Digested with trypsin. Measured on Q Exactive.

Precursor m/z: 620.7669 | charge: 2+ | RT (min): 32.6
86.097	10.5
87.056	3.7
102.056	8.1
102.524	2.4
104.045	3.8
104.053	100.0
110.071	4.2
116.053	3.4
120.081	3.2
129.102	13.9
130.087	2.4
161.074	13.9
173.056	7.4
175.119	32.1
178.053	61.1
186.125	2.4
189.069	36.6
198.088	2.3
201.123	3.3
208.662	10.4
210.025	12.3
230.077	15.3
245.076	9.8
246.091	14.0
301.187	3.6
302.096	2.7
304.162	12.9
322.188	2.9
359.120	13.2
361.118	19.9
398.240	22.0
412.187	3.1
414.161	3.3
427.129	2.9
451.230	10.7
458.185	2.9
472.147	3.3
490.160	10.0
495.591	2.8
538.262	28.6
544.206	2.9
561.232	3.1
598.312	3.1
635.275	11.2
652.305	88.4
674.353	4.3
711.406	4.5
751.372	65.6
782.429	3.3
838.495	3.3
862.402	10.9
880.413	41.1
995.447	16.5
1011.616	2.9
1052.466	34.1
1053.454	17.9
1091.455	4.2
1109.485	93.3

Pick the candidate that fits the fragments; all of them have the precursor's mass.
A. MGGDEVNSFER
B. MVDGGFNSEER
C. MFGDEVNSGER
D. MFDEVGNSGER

Candidate A, MGGDEVNSFER. The number of matched b and y ions is 14 for A, 3 for B, 3 for C and 3 for D.

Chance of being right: 0.99
Fragment assignments:
- imm. N, 87.056
- imm. E, 102.056
- imm. M, 104.053
- imm. F, 120.081
- a2, 161.074
- GD internal, 173.056
- y1, 175.119
- b2, 189.069
- GGD internal, 230.077
- DE internal, 245.076
- b3, 246.091
- GDE internal, 302.096
- y2, 304.162
- GGDE internal, 359.120
- b4, 361.118
- y3, 451.230
- DEVN internal, 458.185
- b5-H2O, 472.147
- b5, 490.160
- y4, 538.262
- y5-NH3, 635.275
- y5, 652.305
- y6, 751.372
- y7-H2O, 862.402
- y7, 880.413
- y8, 995.447
- y9, 1052.466
- y10, 1109.485